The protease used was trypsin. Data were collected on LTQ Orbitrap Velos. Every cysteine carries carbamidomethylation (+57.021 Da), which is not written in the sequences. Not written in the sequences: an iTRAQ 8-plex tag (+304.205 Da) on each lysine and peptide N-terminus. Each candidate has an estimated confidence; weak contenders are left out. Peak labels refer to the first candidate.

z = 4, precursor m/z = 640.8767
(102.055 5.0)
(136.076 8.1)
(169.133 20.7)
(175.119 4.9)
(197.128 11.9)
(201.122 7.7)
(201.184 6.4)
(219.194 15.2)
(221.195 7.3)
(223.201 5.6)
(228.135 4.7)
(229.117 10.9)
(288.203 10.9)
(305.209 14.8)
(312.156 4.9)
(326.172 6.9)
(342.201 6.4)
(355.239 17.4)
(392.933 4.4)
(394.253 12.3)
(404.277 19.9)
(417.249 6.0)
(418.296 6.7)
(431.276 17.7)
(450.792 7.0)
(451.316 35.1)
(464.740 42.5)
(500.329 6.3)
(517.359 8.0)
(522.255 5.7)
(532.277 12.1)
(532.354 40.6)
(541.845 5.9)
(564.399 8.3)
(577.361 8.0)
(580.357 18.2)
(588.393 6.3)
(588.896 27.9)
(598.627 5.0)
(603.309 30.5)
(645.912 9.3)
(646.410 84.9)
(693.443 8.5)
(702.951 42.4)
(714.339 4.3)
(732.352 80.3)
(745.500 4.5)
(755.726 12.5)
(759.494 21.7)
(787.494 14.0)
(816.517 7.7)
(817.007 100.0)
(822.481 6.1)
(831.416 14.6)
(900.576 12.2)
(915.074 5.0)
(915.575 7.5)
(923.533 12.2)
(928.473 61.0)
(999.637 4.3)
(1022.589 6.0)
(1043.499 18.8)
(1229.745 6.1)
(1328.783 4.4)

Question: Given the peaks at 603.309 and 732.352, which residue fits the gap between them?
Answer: The peaks are 129.043 apart, matching glutamate (E) with residue mass 129.043.

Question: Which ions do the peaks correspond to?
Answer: b9++ at 817.007, b6++ at 646.410, y6 at 732.352, y8 at 928.473, y8++ at 464.740, b7++ at 702.951, b4++ at 532.354, y5 at 603.309, b5++ at 588.896, b8++ at 759.494, int PV-CO at 169.133, b1 at 404.277, y9 at 1043.499, y7 at 831.416, y4 at 532.277, int PV at 197.128, y2 at 288.203, int ID at 229.117, b2 at 517.359, int ID-CO at 201.122, b11++ 13C at 915.575, int LDP at 326.172, int IDL at 342.201, y3 at 417.249, y9++ at 522.255, immonium E at 102.055, b11++ at 915.074, y1 at 175.119, int DPV at 312.156, int LN at 228.135, y6-H2O at 714.339

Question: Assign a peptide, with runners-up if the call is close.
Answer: VLNKIDLLDPVEADELR (99%)

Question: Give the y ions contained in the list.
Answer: y1, y2, y3, y4, y5, y6, y7, y8 and y9.

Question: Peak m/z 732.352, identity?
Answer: m/z 732.352 is labelled y6, which refers to the last 6 residues (EADELR), charge 1+.